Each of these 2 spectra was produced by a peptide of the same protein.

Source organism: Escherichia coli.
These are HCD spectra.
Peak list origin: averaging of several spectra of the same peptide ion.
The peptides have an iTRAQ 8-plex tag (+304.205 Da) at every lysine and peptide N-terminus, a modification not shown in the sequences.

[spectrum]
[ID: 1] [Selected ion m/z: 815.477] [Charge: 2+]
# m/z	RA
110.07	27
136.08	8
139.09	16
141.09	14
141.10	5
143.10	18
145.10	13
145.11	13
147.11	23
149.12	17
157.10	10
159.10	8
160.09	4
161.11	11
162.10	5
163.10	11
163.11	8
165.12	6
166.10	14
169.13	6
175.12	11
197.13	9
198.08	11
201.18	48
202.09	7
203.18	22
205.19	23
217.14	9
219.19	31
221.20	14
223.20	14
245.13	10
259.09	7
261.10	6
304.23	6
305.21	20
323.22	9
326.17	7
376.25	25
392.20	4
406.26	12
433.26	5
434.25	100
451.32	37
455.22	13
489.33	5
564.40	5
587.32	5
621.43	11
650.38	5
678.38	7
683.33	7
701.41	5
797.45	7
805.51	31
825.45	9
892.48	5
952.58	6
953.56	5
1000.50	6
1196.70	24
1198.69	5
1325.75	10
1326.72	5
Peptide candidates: {"EPFFPSGLK": "99%"}
Ions assigned: 305.21 = intact tag; 392.20 = PFF internal; 406.26 = a1; 434.25 = b1; 451.32 = y1; 564.40 = y2; 621.43 = y3; 650.38 = a3; 678.38 = b3; 797.45 = a4; 805.51 = y5; 825.45 = b4; 952.58 = y6; 1196.70 = y8

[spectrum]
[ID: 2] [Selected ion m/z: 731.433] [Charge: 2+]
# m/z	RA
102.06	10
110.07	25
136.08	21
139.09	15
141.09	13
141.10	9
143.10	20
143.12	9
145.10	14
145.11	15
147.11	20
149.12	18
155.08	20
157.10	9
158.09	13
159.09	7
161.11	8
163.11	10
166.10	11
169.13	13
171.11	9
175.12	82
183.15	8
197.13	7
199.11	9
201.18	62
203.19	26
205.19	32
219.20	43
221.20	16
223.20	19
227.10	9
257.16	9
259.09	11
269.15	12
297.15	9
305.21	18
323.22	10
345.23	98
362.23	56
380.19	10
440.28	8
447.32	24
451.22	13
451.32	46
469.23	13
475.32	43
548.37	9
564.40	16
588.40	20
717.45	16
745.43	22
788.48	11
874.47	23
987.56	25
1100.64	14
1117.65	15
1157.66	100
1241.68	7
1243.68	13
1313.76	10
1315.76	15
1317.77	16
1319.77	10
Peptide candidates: {"GLIEATLDAVR": "99%"}
Ions assigned: 102.06 = Imm-E; 158.09 = y1-NH3; 175.12 = y1; 257.16 = y2-NH3; 305.21 = intact tag; 345.23 = y3; 362.23 = b1; 447.32 = a2; 475.32 = b2; 588.40 = b3; 717.45 = b4; 745.43 = y7; 788.48 = b5; 874.47 = y8; 987.56 = y9; 1100.64 = y10; 1117.65 = b8

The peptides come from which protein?
Multidrug efflux pump subunit AcrB (acrB, P31224).

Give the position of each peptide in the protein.
EPFFPSGLK (314-322), GLIEATLDAVR (959-969).

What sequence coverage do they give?
2% (20 of 1049 residues).